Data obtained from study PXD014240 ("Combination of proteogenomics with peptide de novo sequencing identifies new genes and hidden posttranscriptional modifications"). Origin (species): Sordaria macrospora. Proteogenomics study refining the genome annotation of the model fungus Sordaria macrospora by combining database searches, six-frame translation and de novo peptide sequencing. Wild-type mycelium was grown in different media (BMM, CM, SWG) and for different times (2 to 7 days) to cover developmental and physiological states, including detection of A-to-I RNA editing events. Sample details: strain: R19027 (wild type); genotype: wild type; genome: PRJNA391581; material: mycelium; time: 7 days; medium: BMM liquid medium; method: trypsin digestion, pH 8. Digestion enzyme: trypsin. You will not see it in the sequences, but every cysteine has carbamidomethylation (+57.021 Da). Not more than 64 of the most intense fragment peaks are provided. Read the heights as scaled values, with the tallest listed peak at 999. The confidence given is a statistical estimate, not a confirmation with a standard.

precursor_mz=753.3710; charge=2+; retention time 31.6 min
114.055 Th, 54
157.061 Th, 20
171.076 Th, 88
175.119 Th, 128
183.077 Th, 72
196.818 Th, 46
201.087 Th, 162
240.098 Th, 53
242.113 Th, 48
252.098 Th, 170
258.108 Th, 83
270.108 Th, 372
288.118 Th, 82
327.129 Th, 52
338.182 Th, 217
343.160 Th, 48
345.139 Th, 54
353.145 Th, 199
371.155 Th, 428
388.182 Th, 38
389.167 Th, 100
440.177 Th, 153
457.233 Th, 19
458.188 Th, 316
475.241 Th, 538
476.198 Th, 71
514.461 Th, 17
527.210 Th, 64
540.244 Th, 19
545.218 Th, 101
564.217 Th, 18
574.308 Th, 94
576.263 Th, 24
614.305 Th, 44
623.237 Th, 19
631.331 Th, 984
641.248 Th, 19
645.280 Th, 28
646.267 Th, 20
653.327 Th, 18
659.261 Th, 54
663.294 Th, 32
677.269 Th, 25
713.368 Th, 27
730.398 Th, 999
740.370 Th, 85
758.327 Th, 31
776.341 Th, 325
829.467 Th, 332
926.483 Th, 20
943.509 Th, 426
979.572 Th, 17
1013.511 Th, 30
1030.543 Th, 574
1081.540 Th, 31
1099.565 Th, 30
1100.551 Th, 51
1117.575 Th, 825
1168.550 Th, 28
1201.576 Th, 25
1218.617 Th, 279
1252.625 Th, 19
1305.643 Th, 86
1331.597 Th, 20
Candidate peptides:
* (ac)-ASSTSSNVVGVHYR [99%]
Modified residues: acetylation on the N-terminus; Monoisotopic mass: 1504.7270 Da; Matched intensity: 84%; Bonds covered: 13 of 13; Measured neutral mass: 1504.727 Da
What each peak is: 114.055: b1 | 175.119: y1 | 183.077: b2-H2O | 201.087: b2 | 270.108: b3-H2O | 288.118: b3 | 338.182: y2 | 371.155: b4-H2O | 388.182: internal-SSNV | 389.167: b4 | 457.233: y3-H2O | 458.188: b5-H2O | 475.241: y3 | 476.198: b5 | 545.218: b6-H2O | 574.308: y4 | 614.305: y5-NH3 | 631.331: y5 | 653.327: y12²⁺ | 659.261: b7-H2O | 677.269: b7 | 713.368: y6-NH3 | 730.398: y6 | 758.327: b8-H2O | 776.341: b8 | 829.467: y7 | 926.483: y8-NH3 | 943.509: y8 | 1013.511: y9-NH3 | 1030.543: y9 | 1099.565: y10-H2O | 1100.551: y10-NH3 | 1117.575: y10 | 1168.550: b12 | 1218.617: y11 | 1305.643: y12